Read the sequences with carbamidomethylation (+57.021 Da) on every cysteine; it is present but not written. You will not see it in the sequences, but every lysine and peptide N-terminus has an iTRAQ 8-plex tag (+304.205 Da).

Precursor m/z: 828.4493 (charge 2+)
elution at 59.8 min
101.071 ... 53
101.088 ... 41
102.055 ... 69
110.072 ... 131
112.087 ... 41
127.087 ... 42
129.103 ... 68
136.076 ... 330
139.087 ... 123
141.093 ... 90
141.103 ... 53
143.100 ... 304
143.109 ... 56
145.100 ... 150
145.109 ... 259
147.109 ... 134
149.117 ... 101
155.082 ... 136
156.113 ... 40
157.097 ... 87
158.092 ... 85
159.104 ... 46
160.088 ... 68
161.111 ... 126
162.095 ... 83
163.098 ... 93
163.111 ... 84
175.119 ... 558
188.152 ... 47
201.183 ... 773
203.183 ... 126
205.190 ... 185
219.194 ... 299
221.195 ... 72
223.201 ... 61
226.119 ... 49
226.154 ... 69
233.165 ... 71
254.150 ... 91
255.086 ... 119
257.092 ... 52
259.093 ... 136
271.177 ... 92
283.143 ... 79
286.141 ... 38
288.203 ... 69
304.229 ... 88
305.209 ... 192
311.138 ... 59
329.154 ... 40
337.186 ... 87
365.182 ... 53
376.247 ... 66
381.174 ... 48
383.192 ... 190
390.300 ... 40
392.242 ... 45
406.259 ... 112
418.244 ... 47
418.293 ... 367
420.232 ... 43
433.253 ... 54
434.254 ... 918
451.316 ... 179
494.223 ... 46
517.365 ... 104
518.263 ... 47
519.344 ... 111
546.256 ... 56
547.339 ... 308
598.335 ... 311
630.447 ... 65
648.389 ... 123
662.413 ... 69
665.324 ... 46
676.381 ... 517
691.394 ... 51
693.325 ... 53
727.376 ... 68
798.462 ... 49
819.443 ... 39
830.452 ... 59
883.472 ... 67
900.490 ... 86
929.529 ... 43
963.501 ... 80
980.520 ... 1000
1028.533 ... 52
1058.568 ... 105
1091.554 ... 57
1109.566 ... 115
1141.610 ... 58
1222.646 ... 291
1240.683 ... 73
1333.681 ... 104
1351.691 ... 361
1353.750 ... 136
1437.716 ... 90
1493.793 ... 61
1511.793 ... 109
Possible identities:
  ELEPGVEYFIR: very high, 99%
Modified residues: only the fixed ones | Theoretical neutral mass: 1654.8873 Da | Precursor mass error: -2.0 ppm | Cleavages seen: 9 of 10 | Source protein: Tenascin (TNC, P24821) | Taxon: Homo sapiens | Neutral mass: 1654.884 Da | Residues the ladder does not order: Y8-F9
Peak identities:
- 102.055: immonium E
- 112.087: immonium R-NH3
- 127.087: PG-CO internal
- 129.103: GV-CO internal
- 136.076: immonium Y
- 155.082: PG internal
- 157.097: GV internal
- 158.092: y1-NH3
- 175.119: y1
- 254.150: PGV internal
- 271.177: y2-NH3
- 283.143: YF-CO internal
- 286.141: GVE internal
- 288.203: y2
- 311.138: YF internal
- 383.192: EPGV internal
- 406.259: a1
- 418.244: y3-NH3
- 434.254: b1
- 519.344: a2
- 546.256: PGVEY internal
- 547.339: b2
- 598.335: y4
- 648.389: a3
- 676.381: b3
- 693.325: PGVEYF internal
- 727.376: y5
- 819.443: precursor-H2O(2+)
- 830.452: b5
- 883.472: y7
- 929.529: b6
- 963.501: y8-NH3
- 980.520: y8
- 1058.568: b7
- 1091.554: y9-H2O
- 1109.566: y9
- 1222.646: y10

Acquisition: Taxonomy: Homo sapiens. Conditions of this sample: material: uterosacral ligament connective tissue. Cleaved with trypsin. The mass spectrometer was Q Exactive.